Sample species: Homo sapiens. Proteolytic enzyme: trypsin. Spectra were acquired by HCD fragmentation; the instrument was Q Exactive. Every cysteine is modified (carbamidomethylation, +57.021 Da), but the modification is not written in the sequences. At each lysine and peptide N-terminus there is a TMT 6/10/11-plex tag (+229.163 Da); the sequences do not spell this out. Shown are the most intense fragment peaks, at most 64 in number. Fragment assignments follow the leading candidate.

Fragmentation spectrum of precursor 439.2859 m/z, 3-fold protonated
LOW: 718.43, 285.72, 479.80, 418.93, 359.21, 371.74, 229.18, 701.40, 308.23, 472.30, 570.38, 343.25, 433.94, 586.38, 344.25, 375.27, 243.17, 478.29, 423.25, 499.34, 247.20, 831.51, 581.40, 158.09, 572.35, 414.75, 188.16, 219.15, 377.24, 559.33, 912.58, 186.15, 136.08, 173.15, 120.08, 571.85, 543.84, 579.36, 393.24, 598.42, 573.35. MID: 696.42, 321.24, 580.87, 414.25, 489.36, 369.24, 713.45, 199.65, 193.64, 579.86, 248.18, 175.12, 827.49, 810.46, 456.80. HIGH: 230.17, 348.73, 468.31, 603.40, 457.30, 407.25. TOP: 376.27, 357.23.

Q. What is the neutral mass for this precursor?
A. 1314.836 Da, calculated as (m/z − 1.00728) × 3.

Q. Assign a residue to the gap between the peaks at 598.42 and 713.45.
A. Subtraction gives 115.03, which matches the residue mass of aspartate (D) (115.03).

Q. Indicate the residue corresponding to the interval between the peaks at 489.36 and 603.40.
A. The match is asparagine (N): gap 114.04, residue mass 114.04.

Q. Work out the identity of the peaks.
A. y1 (376.27); y2 (489.36); y3 (603.40); y4 (718.43); y5 (831.51); b1^2+ (193.64); b2^2+ (243.17); b3 (598.42); b4 (713.45); b4^2+ (357.23); b5 (827.49); b5^2+ (414.25); y3-NH3 (586.38); y4-NH3 (701.40); y5-H2O^2+ (407.25); b2-NH3 (468.31); b4-NH3 (696.42); b5-NH3 (810.46); cleaved tag (230.17)

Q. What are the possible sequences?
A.
1) RVLDNIK	0.99

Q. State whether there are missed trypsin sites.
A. Yes, 1: after R1.

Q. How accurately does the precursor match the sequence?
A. From the calculated m/z, 439.2869, an error of -2.3 ppm follows.

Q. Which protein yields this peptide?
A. DNA-directed RNA polymerase III subunit RPC1 (POLR3A, O14802), residues 923 to 929.

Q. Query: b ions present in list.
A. b1, b2, b3, b4 and b5.